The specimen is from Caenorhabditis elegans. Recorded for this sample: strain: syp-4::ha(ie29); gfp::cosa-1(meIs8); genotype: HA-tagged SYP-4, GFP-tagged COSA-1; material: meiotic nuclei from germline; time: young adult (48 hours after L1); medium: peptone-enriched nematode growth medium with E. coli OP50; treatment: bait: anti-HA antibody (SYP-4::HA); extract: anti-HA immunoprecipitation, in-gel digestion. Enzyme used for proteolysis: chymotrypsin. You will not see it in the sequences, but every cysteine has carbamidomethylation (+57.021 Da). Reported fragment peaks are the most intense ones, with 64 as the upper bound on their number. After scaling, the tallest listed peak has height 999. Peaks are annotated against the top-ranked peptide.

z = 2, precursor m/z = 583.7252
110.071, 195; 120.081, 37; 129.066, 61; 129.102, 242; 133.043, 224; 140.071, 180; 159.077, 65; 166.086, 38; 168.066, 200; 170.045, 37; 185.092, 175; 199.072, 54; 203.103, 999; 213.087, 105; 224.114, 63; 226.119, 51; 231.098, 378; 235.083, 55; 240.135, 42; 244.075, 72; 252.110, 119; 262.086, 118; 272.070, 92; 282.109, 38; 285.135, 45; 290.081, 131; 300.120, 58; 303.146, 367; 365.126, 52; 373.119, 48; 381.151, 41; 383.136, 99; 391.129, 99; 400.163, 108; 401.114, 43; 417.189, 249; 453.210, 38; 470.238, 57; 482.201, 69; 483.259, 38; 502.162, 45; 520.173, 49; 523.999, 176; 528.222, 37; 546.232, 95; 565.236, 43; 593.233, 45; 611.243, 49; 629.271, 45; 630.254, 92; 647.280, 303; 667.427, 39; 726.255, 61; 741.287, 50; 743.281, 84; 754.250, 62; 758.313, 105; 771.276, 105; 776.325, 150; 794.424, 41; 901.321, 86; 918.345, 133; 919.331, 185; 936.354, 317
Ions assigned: a2+ 203.103 | b2+ 231.098 | y2+ 303.146 | y7+ 936.354 | y5+ 647.280 | y3+ 417.189 | Imm-C(cam) 133.043 | Imm-H 110.071 | y7-NH3+ 919.331 | y6+ 776.325 | y7-H2O+ 918.345 | EC internal 290.081 | NH internal 252.110 | EC-CO internal 262.086 | y3-NH3+ 400.163 | y6-H2O+ 758.313 | b2-H2O+ 213.087 | b3+ 391.129 | y4+ 546.232 | y5-NH3+ 630.254 | EC-H2O internal 272.070 | TENH internal 482.201 | NH-CO internal 224.114 | b4+ 520.173 | b3-H2O+ 373.119 | b4-H2O+ 502.162 | y2-H2O+ 285.135 | y5-H2O+ 629.271 | ENH internal 381.151 | y1+ 166.086 | y4-H2O+ 528.222 | Imm-F 120.081
First choice: TECETENHF, probability 99%
PTMs: only the fixed ones
Chemical formula: C47H67N13O20S
Precursor error: +1.1 ppm
Explained intensity: 67%
Bond coverage: 7 of 8
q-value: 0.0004
From protein: MATH domain-containing protein (CELE_ZC204.12, P91544)
Protein positions: 105-113
Taxon: Caenorhabditis elegans
Measured neutral mass: 1165.436 Da
Stretches of unproven order: T1-E2